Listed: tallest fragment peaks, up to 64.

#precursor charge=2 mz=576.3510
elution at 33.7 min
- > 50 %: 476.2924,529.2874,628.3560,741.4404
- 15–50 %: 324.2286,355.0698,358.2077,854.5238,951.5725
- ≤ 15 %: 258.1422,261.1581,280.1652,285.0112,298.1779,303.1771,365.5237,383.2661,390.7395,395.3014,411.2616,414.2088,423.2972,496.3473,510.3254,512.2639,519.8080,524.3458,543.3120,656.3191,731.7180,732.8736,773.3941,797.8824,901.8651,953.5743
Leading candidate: LSPLLVPAWR
Estimated probability: 99%
Mods: none
Formula: C56H90N14O12
Theoretical neutral mass: 1150.6863 Da
Precursor mass error: +1.0 ppm
Bonds covered: 6 of 9
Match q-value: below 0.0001
Protein match: Transcriptional regulator, ROK family (MXAN_6549, Q1CY52)
Location: 167-176
Protein's organism: Myxococcus xanthus
Residues whose order the peaks leave open: P7-R10
Peak labels: 280.1652 [b3-H2O]; 298.1779 [b3]; 324.2286 [internal PLL]; 383.2661 [a4]; 411.2616 [b4]; 423.2972 [internal PLLV]; 476.2924 [y8^2]; 496.3473 [a5]; 512.2639 [y4-NH3]; 519.8080 [y9^2]; 524.3458 [b5]; 529.2874 [y4]; 628.3560 [y5]; 741.4404 [y6]; 854.5238 [y7]; 951.5725 [y8]

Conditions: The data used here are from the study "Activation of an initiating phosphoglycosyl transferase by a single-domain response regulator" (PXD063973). Taxonomy: Myxococcus xanthus DK 1622. Conditions of this sample: strain: DK1622 background; material: cells. The proteins had been digested by trypsin. Data were collected with HCD fragmentation on Orbitrap Exploris 480.